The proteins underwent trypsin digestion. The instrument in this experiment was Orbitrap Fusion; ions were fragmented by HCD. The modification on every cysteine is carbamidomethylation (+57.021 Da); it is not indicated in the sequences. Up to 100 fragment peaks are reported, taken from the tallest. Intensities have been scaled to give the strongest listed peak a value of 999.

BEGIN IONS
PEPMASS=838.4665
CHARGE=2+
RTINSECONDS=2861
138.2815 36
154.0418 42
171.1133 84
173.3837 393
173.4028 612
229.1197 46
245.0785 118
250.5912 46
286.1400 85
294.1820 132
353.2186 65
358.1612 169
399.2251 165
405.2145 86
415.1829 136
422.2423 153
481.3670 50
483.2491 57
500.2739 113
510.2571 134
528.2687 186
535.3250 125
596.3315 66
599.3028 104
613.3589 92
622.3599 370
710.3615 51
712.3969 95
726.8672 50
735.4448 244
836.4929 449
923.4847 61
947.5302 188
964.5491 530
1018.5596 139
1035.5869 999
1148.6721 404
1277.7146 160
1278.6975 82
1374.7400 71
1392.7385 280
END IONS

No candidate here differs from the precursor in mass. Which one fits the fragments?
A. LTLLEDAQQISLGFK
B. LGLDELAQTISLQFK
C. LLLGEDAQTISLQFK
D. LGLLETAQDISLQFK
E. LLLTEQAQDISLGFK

Candidate B. Ion matches (b and y): 1 for A, 15 for B, 9 for C, 7 for D and 1 for E.

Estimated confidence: confident, 99%
Ions assigned: {"b2": 171.1133, "LD internal": 229.1197, "DE internal": 245.0785, "GLD internal": 286.1400, "y2": 294.1820, "LDE internal": 358.1612, "b4": 399.2251, "y3-NH3": 405.2145, "GLDE internal": 415.1829, "y3": 422.2423, "a5": 500.2739, "b5-H2O": 510.2571, "b5": 528.2687, "y4": 535.3250, "y5": 622.3599, "b7": 712.3969, "y6": 735.4448, "y7": 836.4929, "b9-H2O": 923.4847, "y8-NH3": 947.5302, "y8": 964.5491, "y9-NH3": 1018.5596, "y9": 1035.5869, "y10": 1148.6721, "y11": 1277.7146, "y12-H2O": 1374.7400, "y12": 1392.7385}